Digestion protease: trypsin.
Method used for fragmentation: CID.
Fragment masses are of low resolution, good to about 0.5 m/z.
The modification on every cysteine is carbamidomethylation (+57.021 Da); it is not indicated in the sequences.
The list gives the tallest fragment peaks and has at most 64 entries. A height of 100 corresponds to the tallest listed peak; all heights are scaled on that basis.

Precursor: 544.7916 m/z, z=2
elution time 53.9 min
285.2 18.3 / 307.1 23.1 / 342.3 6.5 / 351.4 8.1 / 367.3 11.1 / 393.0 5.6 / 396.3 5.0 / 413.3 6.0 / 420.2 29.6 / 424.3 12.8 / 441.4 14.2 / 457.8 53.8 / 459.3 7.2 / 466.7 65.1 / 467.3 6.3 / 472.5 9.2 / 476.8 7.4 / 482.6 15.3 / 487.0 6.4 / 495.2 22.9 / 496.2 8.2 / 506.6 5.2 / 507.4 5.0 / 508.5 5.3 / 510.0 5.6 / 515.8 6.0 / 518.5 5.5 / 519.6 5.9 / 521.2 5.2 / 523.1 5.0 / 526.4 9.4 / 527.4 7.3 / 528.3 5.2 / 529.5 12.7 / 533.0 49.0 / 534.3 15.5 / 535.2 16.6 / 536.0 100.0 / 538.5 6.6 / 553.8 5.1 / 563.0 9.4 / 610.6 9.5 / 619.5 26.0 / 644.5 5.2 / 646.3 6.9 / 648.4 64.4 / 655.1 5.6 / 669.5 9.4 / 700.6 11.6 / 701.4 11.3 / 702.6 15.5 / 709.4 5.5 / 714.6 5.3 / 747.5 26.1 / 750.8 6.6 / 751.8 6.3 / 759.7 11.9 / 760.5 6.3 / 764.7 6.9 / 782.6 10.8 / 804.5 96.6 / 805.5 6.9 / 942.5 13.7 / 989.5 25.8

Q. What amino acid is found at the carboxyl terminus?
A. Lysine, symbol K.

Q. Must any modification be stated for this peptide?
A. None to report.

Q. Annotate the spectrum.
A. y2 +CK = 307.1, y3 +L = 420.2, y5 +DI = 648.4, y6 +V = 747.5, y7 +G = 804.5, y8²⁺ +Q = 466.7, y9 +G = 989.5, y9²⁺ = 495.2, b3 +VGQ = 285.2, b4 +G = 342.3, b5 +V = 441.4, b7 +DI = 669.5, b8 +L = 782.6, b9 +C = 942.5, y8-H2O²⁺ = 457.8, b5-NH3 = 424.3, a5 = 413.3, precursor-H2O²⁺ = 536.0, y7 isotope = 805.5

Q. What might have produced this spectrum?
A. VGQGVDILCK
Confidence: 0.99

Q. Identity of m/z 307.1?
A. The annotation at m/z 307.1 is y2, which stands for the last 2 residues (CK), charge 1+.

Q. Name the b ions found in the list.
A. b3, b4, b5, b7, b8 and b9.

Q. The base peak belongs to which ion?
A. The signal at m/z 536.0 corresponds to precursor-H2O²⁺, namely the whole peptide after loss of water.

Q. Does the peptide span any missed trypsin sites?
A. No, none.